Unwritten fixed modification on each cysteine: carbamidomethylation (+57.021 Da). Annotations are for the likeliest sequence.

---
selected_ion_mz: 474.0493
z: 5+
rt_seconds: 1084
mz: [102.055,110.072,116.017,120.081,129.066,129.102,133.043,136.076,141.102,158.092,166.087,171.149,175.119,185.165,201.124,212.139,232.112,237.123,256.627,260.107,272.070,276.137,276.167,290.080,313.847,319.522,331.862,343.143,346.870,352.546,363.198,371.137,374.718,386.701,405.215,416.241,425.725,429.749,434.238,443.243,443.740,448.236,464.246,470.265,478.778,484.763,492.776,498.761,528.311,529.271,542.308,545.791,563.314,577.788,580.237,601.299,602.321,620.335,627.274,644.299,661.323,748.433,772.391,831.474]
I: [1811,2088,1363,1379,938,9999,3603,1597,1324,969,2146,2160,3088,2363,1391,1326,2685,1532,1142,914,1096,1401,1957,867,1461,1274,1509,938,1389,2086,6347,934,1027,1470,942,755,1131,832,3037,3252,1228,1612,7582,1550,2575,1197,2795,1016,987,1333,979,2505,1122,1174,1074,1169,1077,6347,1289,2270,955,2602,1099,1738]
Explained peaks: y1 (175.119) | y2 (276.167) | y3 (363.198) | y4 (464.246) | y5 (563.314) | y6 (620.335) | y7 (748.433) | y7^2 (374.718) | y8^2 (448.236) | y10^2 (577.788) | b4 (529.271) | b5 (644.299) | b6 (772.391) | b6^2 (386.701) | b7^2 (443.243) | b8^2 (492.776) | b9^2 (542.308) | y1-NH3 (158.092) | y6-H2O (602.321) | b4-NH3^2 (256.627) | b5-NH3 (627.274) | b7-H2O^2 (434.238) | internal-VT (201.124) | internal-CV-CO (232.112) | internal-CV (260.107) | internal-EC-H2O (272.070) | internal-M[Oxidation]K (276.137) | internal-EC (290.080) | immonium E (102.055) | immonium C(cam) (133.043)
Candidate: KREDDKLVVECVM[Oxidation]KGVTSTR, 99%
Chemical formula: C97H172N30O34S2
Precursor error: +0.3 ppm
Explained intensity: 54%
From protein: Fatty acid-binding protein, adipocyte (FABP4, P15090)
Protein positions: 108-127
Order taken from the database: K1-D4, C11-V12

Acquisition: Sample origin: Homo sapiens. The sample: material: breast tissue section, tumor-distant; clinical group: breast adenocarcinoma; method: label-free LC-MS/MS, Q Exactive. The digesting enzyme was trypsin. Fragmentation technique: HCD.